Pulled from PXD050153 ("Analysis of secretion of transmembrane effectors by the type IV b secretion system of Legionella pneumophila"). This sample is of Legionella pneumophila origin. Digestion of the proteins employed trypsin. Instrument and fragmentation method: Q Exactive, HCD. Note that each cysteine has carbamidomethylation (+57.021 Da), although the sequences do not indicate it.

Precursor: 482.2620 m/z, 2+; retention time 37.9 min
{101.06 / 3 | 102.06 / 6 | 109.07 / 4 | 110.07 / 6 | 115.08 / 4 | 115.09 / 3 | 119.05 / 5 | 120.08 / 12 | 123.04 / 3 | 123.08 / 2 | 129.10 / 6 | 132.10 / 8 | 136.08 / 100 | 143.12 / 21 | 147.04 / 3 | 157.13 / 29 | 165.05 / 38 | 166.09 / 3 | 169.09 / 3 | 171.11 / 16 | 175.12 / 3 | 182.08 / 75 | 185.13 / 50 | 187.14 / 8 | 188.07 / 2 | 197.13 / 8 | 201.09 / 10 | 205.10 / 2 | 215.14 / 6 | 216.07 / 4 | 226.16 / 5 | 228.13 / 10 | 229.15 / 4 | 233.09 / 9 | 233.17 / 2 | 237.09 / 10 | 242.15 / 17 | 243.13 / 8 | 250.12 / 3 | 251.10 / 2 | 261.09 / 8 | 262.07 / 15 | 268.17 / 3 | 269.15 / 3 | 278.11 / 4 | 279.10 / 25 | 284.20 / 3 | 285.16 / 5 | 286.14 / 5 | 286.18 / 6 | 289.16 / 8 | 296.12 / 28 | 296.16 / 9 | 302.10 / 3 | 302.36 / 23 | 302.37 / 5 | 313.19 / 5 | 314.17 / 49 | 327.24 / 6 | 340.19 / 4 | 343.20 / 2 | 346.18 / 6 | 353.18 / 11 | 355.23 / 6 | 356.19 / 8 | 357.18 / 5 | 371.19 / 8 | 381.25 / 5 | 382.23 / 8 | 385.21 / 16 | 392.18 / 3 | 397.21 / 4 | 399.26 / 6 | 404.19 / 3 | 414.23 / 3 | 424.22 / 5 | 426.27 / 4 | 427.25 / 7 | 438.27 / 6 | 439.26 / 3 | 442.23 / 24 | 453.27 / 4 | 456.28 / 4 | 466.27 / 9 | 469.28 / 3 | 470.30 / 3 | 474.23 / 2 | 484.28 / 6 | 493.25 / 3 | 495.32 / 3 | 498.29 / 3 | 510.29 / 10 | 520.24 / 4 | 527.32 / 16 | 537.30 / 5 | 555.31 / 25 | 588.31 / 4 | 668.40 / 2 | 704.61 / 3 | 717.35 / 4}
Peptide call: LAEIAGLNY
Match probability: 0.99
Monoisotopic mass: 962.5073 Da
Error: +2.2 ppm
Bonds covered: 7 of 8
Precursor neutral mass: 962.509 Da
Order taken from the database: L1-A2
What each peak is:
102.06,imm. E
136.08,imm. Y
143.12,internal-GL-CO
157.13,a2
171.11,internal-GL
182.08,y1
185.13,b2
201.09,internal-AE
215.14,internal-EI-CO
228.13,internal-LN
242.15,internal-IAG
243.13,internal-EI
278.11,y2-H2O
279.10,y2-NH3
285.16,internal-GLN
286.18,a3
296.12,y2
296.16,b3-H2O
314.17,b3
355.23,internal-IAGL
356.19,internal-AGLN
371.19,internal-EIAG
385.21,internal-AEIA
392.18,y3-NH3
399.26,a4
427.25,b4
470.30,a5
498.29,b5
520.24,y5-NH3
527.32,a6
537.30,b6-H2O
555.31,b6
668.40,b7